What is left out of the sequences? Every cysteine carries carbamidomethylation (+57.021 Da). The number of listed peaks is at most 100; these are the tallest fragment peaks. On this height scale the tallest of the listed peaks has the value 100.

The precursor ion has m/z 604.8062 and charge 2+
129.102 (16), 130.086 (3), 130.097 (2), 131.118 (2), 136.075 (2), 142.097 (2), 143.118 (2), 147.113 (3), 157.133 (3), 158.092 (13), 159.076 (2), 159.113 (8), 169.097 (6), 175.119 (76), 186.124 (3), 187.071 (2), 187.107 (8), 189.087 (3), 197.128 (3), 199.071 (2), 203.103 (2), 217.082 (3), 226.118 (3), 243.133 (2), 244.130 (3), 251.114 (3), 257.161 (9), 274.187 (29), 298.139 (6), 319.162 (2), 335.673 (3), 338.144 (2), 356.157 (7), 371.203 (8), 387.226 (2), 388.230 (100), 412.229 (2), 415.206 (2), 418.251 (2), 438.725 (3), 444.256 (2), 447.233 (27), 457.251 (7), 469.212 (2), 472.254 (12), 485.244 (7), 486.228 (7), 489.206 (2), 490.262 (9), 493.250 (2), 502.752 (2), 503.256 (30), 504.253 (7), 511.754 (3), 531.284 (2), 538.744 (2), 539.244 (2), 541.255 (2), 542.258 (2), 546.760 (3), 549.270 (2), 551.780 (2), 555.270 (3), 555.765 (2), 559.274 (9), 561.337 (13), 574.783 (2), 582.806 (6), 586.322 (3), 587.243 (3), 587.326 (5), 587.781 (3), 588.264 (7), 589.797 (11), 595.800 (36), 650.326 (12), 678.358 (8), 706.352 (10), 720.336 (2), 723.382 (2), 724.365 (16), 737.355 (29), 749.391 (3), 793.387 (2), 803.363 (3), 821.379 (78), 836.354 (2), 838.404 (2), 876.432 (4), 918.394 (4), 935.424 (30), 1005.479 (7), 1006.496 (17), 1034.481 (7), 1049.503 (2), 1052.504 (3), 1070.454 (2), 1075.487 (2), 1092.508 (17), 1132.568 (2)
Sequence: VSERSFDNVR - 0.99
Modified residues: none; Molecular formula: C50H81N17O18; Theoretical neutral mass: 1207.5945 Da; Share of listed intensity explained: 74%; Cleavages seen: 9 of 9; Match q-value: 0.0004; From protein: Beta-crystallin A3 (CRYBA1, P05813); Protein positions: 55-64; Species: Homo sapiens; Residues whose order the peaks leave open: none
Annotation: 175.119 y1+; 274.187 y2+; 388.230 y3+; 503.256 y4+; 650.326 y5+; 737.355 y6+; 447.233 y7++; 511.754 y8++; 555.270 y9++; 187.107 b2+; 472.254 b4+; 706.352 b6+; 821.379 b7+; 935.424 b8+; 1034.481 b9+; 158.092 y1-NH3+; 257.161 y2-NH3+; 371.203 y3-NH3+; 485.244 y4-H2O+; 486.228 y4-NH3+; 720.336 y6-NH3+; 876.432 y7-NH3+; 1005.479 y8-NH3+; 502.752 y8-H2O++; 1092.508 y9-NH3+; 546.760 y9-NH3++; 169.097 b2-H2O+; 298.139 b3-H2O+; 542.258 b5-NH3+; 803.363 b7-H2O+; 918.394 b8-NH3+; 159.113 a2+; 444.256 a4+; 678.358 a6+; 793.387 a7+; 1006.496 a9+; 595.800 precursor-H2O++; 189.087 SE-CO internal; 199.071 SE-H2O internal; 217.082 SE internal

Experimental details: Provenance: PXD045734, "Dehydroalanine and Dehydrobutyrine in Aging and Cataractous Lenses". Organism(s): Homo sapiens. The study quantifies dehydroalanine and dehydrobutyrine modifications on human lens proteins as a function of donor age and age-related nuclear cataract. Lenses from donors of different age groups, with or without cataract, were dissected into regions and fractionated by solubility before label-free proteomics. Recorded for this sample: material: lens fiber cells; extract: urea-insoluble fraction; lens region: inner nucleus. The digesting enzyme was trypsin. The spectra come from Q Exactive, and fragmentation was by HCD.